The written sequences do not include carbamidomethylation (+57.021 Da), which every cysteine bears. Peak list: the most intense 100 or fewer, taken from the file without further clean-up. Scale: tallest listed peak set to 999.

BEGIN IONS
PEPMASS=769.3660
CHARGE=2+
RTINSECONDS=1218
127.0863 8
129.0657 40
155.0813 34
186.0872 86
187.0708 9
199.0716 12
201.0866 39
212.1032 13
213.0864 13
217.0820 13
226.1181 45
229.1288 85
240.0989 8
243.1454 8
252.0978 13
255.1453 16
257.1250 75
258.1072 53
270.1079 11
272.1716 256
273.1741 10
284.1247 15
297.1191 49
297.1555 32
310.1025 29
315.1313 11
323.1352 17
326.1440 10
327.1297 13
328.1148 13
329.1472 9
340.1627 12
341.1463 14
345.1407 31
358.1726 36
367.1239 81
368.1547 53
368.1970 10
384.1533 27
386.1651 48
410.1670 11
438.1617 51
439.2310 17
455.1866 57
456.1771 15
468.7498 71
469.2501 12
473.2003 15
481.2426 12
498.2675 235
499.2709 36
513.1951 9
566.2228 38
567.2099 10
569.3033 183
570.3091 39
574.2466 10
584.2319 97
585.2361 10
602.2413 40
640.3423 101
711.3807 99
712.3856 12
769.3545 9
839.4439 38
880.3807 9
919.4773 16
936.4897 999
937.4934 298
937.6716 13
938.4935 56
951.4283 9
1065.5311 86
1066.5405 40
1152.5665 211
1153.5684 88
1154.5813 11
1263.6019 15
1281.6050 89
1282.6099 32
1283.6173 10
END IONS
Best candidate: GAGAESEPQAAAPEPR 0.99
Modified residues: none
Theoretical neutral mass: 1536.7168 Da
Error: +0.4 ppm
Bond coverage: 12 of 15
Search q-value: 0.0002
Species: Canis lupus
Neutral mass: 1536.717 Da
Annotation: 936.4897 y9 | 937.4934 y9 iso1 | 272.1716 y2 | 498.2675 y4 | 1152.5665 y11 | 569.3033 y5 | 640.3423 y6 | 711.3807 y7 | 584.2319 b7-H2O | 1281.6050 y12 | 1153.5684 y11 iso1 | 186.0872 b3 | 1065.5311 y10 | 229.1288 a4 | 257.1250 b4 | 468.7498 y9²⁺ | 455.1866 b6-H2O | 938.4935 y9 iso2 | 368.1547 b5-H2O | 258.1072 internal-GAE | 386.1651 b5 | 226.1181 internal-PQ | 1066.5405 y10 iso1 | 129.0657 b2 | 602.2413 b7 | 201.0866 internal-AE | 570.3091 y5 iso1 | 839.4439 y8 | 499.2709 y4 iso1 | 358.1726 a5 | 297.1555 internal-PQA | 1282.6099 y12 iso1 | 345.1407 internal-GAES | 439.2310 internal-PQAAA | 255.1453 y2-NH3 | 1263.6019 y12-H2O | 473.2003 b6 | 217.0820 internal-ES | 712.3856 y7 iso1 | 469.2501 y9²⁺ iso1 | 199.0716 internal-ES-H2O | 481.2426 y4-NH3 | 1154.5813 y11 iso2 | 585.2361 b7-H2O iso1 | 574.2466 a7 | 1283.6173 y12 iso2 | 273.1741 y2 iso1 | 329.1472 internal-AGAE | 880.3807 b10-H2O | 240.0989 internal-GAE-H2O

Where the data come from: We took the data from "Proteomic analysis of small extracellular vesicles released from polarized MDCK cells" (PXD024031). The sample material stems from Canis lupus familiaris. Experimental condition: strain: MDCK; material: small extracellular vesicles (100,000 g pellet) from conditioned medium; medium: culture medium without fetal bovine serum. The digesting enzyme was trypsin. Data acquired on Q Exactive.